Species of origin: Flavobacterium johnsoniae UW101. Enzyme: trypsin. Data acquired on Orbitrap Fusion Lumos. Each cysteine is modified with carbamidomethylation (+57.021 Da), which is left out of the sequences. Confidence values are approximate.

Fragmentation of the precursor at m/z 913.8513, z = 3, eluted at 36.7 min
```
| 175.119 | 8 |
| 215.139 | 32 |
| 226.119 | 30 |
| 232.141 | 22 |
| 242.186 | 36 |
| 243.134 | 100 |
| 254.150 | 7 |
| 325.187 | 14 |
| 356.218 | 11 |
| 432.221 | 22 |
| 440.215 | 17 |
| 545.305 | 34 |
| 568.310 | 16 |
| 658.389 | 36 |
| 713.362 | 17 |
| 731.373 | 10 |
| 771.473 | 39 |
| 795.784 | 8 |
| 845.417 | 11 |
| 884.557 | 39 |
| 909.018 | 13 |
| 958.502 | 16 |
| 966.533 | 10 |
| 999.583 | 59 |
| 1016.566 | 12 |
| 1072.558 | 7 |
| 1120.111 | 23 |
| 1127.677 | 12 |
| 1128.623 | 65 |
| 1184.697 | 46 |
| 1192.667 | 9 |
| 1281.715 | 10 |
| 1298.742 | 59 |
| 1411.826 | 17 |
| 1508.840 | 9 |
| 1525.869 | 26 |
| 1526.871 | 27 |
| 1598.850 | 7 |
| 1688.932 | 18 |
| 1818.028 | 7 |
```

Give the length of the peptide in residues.
24 residues in total.

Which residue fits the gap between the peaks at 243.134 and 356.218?
The gap amounts to 113.084; the matching residue is leucine or isoleucine (L/I) at residue mass 113.084.

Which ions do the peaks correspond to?
y1+ 175.119
y2+ 232.141
y4+ 432.221
y5+ 545.305
y6+ 658.389
y7+ 771.473
y8+ 884.557
y9+ 999.583
y10+ 1127.677
y11+ 1184.697
y12+ 1298.742
y13+ 1411.826
y14+ 1525.869
y15+ 1688.932
y16++ 909.018
y17++ 966.533
y20++ 1128.623
y21++ 1192.667
b2+ 243.134
b3+ 356.218
y12-NH3+ 1281.715
y14-NH3+ 1508.840
y20-NH3++ 1120.111
a2+ 215.139
PQ internal 226.119
IK internal 242.186
PQV internal 325.187
PQVD internal 440.215
PQVDK internal 568.310
PQVDKY internal 731.373
y14+ M+1 1526.871

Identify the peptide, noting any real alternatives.
IEIKPQVDKYNINGKDIIILAEGR
Confidence in the match: 0.99

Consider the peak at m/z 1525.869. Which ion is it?
m/z 1525.869 = y14+; the last 14 residues (NINGKDIIILAEGR), charge 1+.

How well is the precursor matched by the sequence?
Taking 913.8516 as the calculated m/z, the error equals -0.4 ppm.